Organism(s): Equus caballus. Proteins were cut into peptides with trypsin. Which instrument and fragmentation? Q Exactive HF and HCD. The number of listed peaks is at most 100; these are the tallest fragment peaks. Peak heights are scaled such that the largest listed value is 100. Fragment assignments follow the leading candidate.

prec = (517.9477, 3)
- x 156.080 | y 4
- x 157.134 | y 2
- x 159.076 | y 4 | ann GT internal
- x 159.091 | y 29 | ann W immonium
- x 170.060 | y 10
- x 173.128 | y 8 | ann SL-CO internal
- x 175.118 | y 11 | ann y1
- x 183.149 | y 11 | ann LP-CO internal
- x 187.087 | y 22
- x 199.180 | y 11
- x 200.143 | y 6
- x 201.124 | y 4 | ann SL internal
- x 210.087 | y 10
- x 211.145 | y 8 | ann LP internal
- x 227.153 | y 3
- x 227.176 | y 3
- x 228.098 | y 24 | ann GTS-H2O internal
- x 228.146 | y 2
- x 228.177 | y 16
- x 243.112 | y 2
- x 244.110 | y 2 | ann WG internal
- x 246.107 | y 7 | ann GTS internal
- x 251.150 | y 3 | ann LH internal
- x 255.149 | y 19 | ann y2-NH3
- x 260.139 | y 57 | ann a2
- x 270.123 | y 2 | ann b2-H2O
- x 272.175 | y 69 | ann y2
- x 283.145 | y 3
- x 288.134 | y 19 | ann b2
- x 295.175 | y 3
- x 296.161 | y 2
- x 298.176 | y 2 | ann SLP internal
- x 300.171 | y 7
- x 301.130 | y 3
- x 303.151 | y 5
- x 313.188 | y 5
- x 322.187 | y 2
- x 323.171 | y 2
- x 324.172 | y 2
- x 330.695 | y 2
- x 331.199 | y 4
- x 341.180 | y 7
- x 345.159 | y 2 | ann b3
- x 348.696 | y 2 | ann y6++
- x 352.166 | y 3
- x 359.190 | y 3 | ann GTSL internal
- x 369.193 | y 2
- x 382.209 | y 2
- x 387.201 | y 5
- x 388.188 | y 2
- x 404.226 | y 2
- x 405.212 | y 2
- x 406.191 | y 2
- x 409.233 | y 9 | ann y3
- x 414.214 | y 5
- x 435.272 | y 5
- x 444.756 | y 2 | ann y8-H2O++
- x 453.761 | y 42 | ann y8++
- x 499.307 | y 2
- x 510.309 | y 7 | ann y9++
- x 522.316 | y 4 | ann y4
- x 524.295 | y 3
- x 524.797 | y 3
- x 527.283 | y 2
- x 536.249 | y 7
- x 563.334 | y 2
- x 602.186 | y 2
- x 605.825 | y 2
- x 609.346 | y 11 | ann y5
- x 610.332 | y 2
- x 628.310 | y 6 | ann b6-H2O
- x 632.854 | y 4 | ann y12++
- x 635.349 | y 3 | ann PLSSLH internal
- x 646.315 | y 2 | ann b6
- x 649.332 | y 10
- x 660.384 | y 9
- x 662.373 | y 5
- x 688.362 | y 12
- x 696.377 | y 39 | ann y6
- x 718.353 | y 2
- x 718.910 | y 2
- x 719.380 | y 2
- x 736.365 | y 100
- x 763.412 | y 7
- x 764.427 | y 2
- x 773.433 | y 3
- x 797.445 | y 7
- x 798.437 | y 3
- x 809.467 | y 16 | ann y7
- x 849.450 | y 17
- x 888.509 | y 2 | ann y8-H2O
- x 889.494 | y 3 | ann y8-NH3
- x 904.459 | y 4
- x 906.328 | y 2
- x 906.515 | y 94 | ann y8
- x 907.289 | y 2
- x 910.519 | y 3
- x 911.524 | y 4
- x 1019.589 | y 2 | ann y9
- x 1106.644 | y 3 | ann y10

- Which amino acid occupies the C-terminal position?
  R = arginine.

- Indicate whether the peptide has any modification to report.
  No modification to report.

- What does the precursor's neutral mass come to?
  Mass (neutral) 1550.821 Da, computed as (m/z − 1.00728) × 3.

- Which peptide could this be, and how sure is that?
  TWGTSLPLSSLHPR [high, 99%]
Likely co-fragmented peptide: WISIMTER, 2+, precursor 518.27. Ions: b2 300.171, b3 387.201, y3 405.212, y4 536.249, y5 649.332, y6 736.365, y7 849.450